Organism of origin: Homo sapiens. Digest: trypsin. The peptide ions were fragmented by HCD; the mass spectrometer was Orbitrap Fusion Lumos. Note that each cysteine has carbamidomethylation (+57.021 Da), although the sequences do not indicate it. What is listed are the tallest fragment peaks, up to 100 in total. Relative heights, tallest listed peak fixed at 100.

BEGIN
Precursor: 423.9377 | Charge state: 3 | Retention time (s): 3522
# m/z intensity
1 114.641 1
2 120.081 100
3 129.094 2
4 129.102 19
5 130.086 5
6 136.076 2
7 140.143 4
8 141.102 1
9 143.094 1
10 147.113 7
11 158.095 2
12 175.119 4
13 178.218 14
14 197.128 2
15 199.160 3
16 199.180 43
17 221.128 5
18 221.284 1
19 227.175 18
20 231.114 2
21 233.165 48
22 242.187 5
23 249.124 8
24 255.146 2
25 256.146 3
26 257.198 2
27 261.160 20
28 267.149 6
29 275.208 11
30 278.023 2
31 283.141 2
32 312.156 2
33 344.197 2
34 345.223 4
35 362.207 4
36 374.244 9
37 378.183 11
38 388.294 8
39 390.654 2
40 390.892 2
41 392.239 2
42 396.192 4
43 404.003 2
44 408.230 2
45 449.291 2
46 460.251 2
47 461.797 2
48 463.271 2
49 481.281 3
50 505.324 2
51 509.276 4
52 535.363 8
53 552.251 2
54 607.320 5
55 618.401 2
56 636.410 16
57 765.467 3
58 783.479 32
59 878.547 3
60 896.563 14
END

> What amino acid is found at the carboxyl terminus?
Lysine, symbol K.

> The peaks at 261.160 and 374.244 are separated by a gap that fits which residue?
The gap is 113.084, which matches leucine or isoleucine (L/I), residue mass 113.084.

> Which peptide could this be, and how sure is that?
FLLLFTFLKK
Reliability: near certain, 99%

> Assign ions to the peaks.
120.081 immonium F | 129.102 y1-18 | 130.086 y1-17 | 147.113 y1 | 199.180 LL-28 internal | 221.128 FT-28 internal | 227.175 LL internal | 231.114 FT-18 internal | 233.165 a2 | 242.187 LK internal | 249.124 FT internal | 257.198 y2-18 | 261.160 b2 | 275.208 y2 | 344.197 LFT-18 internal | 362.207 LFT internal | 374.244 b3 | 378.183 FTF-18 internal | 388.294 y3 | 392.239 y6^2 | 396.192 FTF internal | 505.324 y8^2 | 509.276 LFTF internal | 535.363 y4 | 618.401 y5-18 | 636.410 y5 | 765.467 y6-18 | 783.479 y6 | 878.547 y7-18 | 896.563 y7

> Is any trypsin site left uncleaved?
1 missed, following K9.

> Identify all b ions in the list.
b2 and b3.